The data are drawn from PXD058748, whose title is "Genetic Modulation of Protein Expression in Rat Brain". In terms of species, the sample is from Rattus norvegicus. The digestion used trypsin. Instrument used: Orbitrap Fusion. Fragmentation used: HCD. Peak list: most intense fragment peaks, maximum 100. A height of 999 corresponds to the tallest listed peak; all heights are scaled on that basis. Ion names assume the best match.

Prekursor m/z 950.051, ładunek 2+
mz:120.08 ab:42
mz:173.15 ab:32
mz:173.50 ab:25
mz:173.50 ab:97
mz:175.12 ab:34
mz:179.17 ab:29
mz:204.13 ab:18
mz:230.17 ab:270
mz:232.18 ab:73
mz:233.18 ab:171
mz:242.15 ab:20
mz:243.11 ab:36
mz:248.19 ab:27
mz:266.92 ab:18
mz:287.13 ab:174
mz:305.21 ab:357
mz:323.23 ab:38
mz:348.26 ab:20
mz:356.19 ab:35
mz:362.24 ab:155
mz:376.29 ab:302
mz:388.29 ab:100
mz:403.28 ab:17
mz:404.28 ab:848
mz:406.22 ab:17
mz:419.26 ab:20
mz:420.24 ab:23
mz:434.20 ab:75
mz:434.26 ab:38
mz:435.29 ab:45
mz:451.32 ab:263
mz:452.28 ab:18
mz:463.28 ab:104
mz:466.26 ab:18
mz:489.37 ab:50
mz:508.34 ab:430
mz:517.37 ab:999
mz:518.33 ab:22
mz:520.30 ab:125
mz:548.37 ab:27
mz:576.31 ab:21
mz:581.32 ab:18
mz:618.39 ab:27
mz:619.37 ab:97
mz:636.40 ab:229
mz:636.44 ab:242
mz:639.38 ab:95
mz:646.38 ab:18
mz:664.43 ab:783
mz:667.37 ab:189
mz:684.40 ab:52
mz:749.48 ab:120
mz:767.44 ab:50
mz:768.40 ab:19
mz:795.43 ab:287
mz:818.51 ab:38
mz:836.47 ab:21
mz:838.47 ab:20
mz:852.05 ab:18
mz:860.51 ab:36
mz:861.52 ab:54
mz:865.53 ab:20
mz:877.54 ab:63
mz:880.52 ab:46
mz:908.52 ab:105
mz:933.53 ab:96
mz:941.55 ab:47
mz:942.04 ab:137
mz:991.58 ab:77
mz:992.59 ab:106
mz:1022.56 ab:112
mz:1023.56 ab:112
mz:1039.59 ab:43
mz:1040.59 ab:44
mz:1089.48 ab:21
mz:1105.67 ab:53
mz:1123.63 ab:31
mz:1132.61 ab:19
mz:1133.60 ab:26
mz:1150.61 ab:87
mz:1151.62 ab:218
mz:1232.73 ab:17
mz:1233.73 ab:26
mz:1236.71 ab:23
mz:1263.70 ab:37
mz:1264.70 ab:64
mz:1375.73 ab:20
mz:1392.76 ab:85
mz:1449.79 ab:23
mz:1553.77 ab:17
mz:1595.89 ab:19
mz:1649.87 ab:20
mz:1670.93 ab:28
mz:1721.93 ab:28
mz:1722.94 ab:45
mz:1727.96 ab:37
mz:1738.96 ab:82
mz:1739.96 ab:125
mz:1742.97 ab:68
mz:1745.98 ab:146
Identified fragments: 451.32 -> y1 +K[TMTpro] | 508.34 -> y2 +G | 636.40 -> y3 +Q | 749.48 -> y4 +L | 877.54 -> y5 +Q | 991.58 -> y6 +N | 1232.73 -> y8 +QL | 362.24 -> b1 +[TMTpro]-G | 463.28 -> b2 +T | 520.30 -> b3 +G | 667.37 -> b4 +F | 795.43 -> b5 +Q | 908.52 -> b6 +L | 1022.56 -> b7 +N | 1150.61 -> b8 +Q | 1263.70 -> b9 +L | 618.39 -> y3-H2O | 619.37 -> y3-NH3 | 860.51 -> y5-NH3 | 1132.61 -> b8-H2O | 1133.60 -> b8-NH3 | 435.29 -> a2 | 639.38 -> a4 | 767.44 -> a5 | 880.52 -> a6 | 941.55 -> p-NH3^2 | 356.19 -> QLN internal | 434.20 -> TGFQ internal | 120.08 -> Imm-F | 305.21 -> tag ion | 1023.56 -> b7 iso1 | 1233.73 -> y8 iso1
Peptide: [TMTpro]-GTGFQLNQLQGK[TMTpro]
Assignment confidence: confident, 99%
Modifications: a TMTpro tag on the N-terminus and a TMTpro tag on K12
Monoisotopic mass: 1898.0871 Da
Explained intensity: 35%
Cleavages seen: 11 of 11
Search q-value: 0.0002
Measured neutral mass: 1898.087 Da
Order taken from the database: none